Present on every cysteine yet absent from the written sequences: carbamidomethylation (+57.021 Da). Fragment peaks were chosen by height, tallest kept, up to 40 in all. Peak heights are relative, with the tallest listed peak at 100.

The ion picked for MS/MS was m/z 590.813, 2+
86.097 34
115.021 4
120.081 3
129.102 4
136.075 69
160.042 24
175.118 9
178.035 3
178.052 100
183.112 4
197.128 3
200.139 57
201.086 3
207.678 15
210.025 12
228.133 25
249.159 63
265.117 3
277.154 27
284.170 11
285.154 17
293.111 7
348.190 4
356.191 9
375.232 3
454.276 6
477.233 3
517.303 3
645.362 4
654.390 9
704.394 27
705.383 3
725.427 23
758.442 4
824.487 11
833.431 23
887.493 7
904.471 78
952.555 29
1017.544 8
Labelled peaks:
175.118 y1 +R
375.232 y3 +TV
704.394 y6 +ISE
833.431 y7 +E
904.471 y8 +A
1017.544 y9 +L
277.154 b2 +YL
348.190 b3 +A
477.233 b4 +E
249.159 a2
201.086 internal AE
86.097 imm L/I
136.075 imm Y
Possible peptides:
#1 YLAEISETVR (confident, 99%)
Modifications: none
Explained intensity: 47%
Cleavages seen: 6 of 9
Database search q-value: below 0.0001
Observed mass: 1179.611 Da
Residues whose order the peaks leave open: I5-E7, T8-V9
Further peaks fit a co-eluting peptide: NLGAVASLGLHK/2 at m/z 590.35, with b2 228.133, y2 284.170, b3 285.154, b4 356.191, y4 454.276, y6 654.390, y7 725.427, y10 952.555

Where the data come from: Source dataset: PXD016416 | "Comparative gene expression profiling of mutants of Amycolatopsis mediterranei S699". The sample under study is from Amycolatopsis mediterranei S699. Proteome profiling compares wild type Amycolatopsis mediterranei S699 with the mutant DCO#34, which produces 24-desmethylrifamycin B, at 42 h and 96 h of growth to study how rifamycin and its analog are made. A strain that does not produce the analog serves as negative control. Sample details: material: cells. Proteins were digested with trypsin. MS used: Q Exactive.